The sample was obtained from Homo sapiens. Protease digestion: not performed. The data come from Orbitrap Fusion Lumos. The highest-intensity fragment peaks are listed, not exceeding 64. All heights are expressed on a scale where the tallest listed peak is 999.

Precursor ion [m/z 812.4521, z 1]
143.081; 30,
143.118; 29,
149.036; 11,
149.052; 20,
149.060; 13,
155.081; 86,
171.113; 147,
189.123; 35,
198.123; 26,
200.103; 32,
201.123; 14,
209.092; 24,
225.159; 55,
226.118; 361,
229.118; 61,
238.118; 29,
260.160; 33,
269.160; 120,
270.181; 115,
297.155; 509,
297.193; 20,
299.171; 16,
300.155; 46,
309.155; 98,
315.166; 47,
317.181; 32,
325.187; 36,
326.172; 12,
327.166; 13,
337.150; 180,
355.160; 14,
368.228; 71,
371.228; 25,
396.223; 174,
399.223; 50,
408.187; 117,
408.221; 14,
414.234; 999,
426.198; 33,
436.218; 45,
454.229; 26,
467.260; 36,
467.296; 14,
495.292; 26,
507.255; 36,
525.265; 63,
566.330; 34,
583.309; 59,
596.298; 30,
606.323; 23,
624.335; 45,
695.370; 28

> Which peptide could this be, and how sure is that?
VAVEPGAAV
Estimated confidence: very likely, 95%
Runners-up: DLGIPQAV - long shot, 5%

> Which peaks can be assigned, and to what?
a2 = 143.118, b2 = 171.113, y2 = 189.123, internal-GAA = 200.103, internal-PGA = 226.118, y3 = 260.160, b3 = 270.181, internal-PGAA = 297.155, y4-H2O = 299.171, internal-AVE = 300.155, y4 = 317.181, internal-VEP = 326.172, internal-EPGA = 355.160, a4 = 371.228, b4 = 399.223, y5 = 414.234, y6-H2O = 525.265, b7-H2O = 606.323, b7 = 624.335, b8 = 695.370

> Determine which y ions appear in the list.
y2, y3, y4 and y5.

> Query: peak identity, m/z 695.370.
The annotation at m/z 695.370 is b8, which stands for the first 8 residues (VAVEPGAA), charge 1+.

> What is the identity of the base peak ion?
m/z 414.234: y5, the last 5 residues (PGAAV), charge 1+.